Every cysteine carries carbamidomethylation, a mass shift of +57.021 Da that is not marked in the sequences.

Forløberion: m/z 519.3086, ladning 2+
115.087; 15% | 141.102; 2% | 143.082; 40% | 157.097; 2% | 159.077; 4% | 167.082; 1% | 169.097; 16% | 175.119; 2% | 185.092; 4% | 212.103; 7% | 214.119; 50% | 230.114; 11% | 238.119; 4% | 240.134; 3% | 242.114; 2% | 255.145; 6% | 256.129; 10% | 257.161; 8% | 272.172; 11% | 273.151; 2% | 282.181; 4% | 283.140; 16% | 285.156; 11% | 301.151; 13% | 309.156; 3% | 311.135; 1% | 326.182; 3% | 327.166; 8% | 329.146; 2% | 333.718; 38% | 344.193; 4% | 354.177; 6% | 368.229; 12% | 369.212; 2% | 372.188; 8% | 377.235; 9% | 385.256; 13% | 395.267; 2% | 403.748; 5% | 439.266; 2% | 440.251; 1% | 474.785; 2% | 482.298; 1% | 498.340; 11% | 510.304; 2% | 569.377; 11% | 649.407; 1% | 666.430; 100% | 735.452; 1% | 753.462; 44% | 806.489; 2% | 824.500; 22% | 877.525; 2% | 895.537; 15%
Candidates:
  AAAASPAILPR (0.99)
Monoisotopic mass: 1036.6029 Da
Precursor mass error: -0.3 ppm
Matched intensity: 94%
Bond coverage: 9 of 10
Peak identities:
115.087; 15% "a2" | 141.102; 2% "PA-CO internal" | 143.082; 40% "b2" | 157.097; 2% "SP-CO internal" | 159.077; 4% "AS internal" | 167.082; 1% "SP-H2O internal" | 169.097; 16% "PA internal" | 175.119; 2% "y1" | 185.092; 4% "SP internal" | 212.103; 7% "AAS-H2O internal" | 214.119; 50% "b3" | 230.114; 11% "AAS internal" | 238.119; 4% "ASP-H2O internal" | 240.134; 3% "?" | 242.114; 2% "?" | 255.145; 6% "y2-NH3" | 256.129; 10% "ASP internal" | 257.161; 8% "a4" | 272.172; 11% "y2" | 273.151; 2% "?" | 282.181; 4% "PAI internal" | 283.140; 16% "?" | 285.156; 11% "b4" | 301.151; 13% "AAAS internal" | 309.156; 3% "?" | 311.135; 1% "?" | 326.182; 3% "?" | 327.166; 8% "AASP internal" | 329.146; 2% "?" | 333.718; 38% "y6(2+)" | 344.193; 4% "a5" | 354.177; 6% "b5-H2O" | 368.229; 12% "y3-NH3" | 369.212; 2% "SPAI internal" | 372.188; 8% "b5" | 377.235; 9% "y7(2+)" | 385.256; 13% "y3" | 395.267; 2% "PAIL internal" | 403.748; 5% "y8-H2O(2+)" | 439.266; 2% "y9-H2O(2+)" | 440.251; 1% "?" | 474.785; 2% "y10-H2O(2+)" | 482.298; 1% "?" | 498.340; 11% "y4" | 510.304; 2% "precursor-H2O(2+)" | 569.377; 11% "y5" | 649.407; 1% "y6-NH3" | 666.430; 100% "y6" | 735.452; 1% "y7-H2O" | 753.462; 44% "y7" | 806.489; 2% "y8-H2O" | 824.500; 22% "y8" | 877.525; 2% "y9-H2O" | 895.537; 15% "y9"

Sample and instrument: Conditions of this sample: run type: standard. Peptides were fragmented with HCD. Source: synthetic peptides.